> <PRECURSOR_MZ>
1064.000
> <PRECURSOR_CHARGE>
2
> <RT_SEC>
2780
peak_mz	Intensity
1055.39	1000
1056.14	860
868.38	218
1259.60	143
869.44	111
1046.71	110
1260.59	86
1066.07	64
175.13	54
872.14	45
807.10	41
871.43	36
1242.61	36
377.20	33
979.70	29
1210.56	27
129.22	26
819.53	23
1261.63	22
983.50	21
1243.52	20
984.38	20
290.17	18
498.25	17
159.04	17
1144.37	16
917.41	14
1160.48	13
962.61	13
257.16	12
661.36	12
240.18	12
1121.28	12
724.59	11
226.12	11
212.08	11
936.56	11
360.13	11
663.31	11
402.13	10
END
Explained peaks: y1 175.13; y3 377.20; y7 868.38; y8 983.50; y10 1210.56; y13++ 807.10; y14++ 871.43; b2 257.16; b7 917.41; b10 1259.60; b10-NH3 1242.61; parent-H2O++ 1055.39; y7 isotope 869.44; b10-NH3 isotope 1243.52; b10 isotope 1260.59
Top candidate: QQEEVFRNLDAQYEMAR - very high, 99%
Modified residues: none
Chemical formula: C90H139N27O31S
Calculated monoisotopic mass: 2125.9851 Da
Matched intensity: 57%
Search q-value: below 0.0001
Protein match: Arginine/serine-rich coiled-coil protein 2 (Rsrc2, A2RTL5)
Protein's organism: Mus musculus
Observed mass: 2125.985 Da

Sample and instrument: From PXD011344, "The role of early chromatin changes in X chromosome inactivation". Organism(s): Mus musculus. Sample details: strain: TX1072 female embryonic stem cell line or derived clone; material: embryonic stem cell nuclear extract; extract: anti-FLAG immunoprecipitation, on-bead digest. Peptides were produced with trypsin as the protease. MS instrument: Orbitrap Fusion | fragmentation: HCD. Fragment tolerance: 0.5 m/z.